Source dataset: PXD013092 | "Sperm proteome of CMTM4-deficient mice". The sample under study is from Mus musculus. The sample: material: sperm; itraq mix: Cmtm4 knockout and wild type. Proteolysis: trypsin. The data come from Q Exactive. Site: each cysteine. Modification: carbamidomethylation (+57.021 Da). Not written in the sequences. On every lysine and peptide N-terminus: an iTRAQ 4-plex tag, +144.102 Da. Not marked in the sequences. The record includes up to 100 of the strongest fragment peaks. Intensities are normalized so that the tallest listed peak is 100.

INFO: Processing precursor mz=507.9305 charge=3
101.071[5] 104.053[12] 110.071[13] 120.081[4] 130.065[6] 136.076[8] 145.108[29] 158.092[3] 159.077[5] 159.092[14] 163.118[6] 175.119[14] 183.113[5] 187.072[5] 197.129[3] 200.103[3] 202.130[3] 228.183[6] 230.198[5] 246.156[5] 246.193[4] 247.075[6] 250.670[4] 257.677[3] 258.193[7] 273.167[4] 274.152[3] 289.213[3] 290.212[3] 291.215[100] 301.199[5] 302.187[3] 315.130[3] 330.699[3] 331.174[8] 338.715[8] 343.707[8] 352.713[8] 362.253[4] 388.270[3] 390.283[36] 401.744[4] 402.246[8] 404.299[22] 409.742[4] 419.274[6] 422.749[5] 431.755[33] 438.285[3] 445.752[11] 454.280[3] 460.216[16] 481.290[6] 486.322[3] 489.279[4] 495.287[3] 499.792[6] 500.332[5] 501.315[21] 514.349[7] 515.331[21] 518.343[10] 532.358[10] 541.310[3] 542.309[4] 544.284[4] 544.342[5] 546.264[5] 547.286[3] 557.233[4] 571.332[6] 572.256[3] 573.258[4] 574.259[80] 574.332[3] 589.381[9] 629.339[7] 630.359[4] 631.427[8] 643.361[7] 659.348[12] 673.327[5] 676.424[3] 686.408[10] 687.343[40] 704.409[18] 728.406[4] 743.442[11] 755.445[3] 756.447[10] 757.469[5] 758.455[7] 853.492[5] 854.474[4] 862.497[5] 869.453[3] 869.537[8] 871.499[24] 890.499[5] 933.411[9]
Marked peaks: immonium Q (101.071), immonium M (104.053), intact tag (145.108), DA-CO internal (159.077), DA internal (187.072), AQ internal (200.103), b1 (202.130), MD internal (247.075), y1 (291.215), DAQ internal (315.130), b2 (331.174), y2 (390.283), b3 (460.216), y3-H2O (500.332), y3-NH3 (501.315), y3 (518.343), a4 (546.264), b4-NH3 (557.233), b4 (574.259), y4 (589.381), a5 (659.348), b5 (687.343), y5 (704.409), b7 (933.411)
Peptide call: GEENLMDAQVK
Confidence: 99%
Modifications: only the fixed ones | Elemental formula: C58[13C]6H108N16[15N]2O22S | Theoretical neutral mass: 1520.7748 Da | Precursor error: -3.4 ppm | Cleavages seen: 10 of 10 | Precursor neutral mass: 1520.770 Da